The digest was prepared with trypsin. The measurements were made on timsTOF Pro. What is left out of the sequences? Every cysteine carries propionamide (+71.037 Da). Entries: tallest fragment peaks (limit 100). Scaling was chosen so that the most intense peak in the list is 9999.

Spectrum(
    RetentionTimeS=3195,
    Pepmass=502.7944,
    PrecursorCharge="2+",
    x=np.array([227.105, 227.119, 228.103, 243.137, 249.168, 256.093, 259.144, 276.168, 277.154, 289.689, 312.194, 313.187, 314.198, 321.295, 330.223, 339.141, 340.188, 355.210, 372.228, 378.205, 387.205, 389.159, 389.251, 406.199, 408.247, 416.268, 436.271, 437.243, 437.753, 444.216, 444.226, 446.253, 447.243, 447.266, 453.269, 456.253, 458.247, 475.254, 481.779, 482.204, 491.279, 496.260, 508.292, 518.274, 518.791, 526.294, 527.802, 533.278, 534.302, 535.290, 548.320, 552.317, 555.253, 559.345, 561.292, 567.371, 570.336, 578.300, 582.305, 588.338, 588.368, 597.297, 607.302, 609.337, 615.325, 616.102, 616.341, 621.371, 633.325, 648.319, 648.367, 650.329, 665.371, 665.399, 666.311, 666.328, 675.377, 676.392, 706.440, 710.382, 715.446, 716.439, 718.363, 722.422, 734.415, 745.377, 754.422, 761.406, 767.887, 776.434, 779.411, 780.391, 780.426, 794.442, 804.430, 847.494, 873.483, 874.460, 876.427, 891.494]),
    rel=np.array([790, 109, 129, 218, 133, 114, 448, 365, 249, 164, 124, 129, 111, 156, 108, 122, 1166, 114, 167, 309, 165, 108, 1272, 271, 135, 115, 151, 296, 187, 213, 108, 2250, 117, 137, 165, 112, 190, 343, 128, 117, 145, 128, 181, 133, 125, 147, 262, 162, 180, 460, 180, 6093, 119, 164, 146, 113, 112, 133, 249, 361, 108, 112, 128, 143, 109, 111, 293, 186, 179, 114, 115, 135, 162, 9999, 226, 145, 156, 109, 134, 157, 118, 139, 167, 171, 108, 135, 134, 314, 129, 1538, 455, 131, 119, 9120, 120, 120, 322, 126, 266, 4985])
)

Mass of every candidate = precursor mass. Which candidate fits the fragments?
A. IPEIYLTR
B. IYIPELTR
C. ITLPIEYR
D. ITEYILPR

Candidate A: IPEIYLTR.

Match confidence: 0.90
Other possibilities: LPEIYLTR - 0.05
Ion assignments, assuming the first: 227.11 internal-PE; 243.14 internal-EI; 259.14 y2-NH3; 276.17 y2; 277.15 internal-IY; 312.19 a3; 340.19 b3; 372.23 y3-NH3; 378.21 internal-YLT; 389.25 y3; 406.20 internal-EIY; 437.24 y7-H2O^2; 446.25 y7^2; 453.27 b4; 534.30 y4-H2O; 535.29 y4-NH3; 552.32 y4; 588.34 a5; 616.34 b5; 648.37 y5-NH3; 665.40 y5; 776.43 y6-H2O; 794.44 y6; 873.48 y7-H2O; 874.46 y7-NH3; 891.49 y7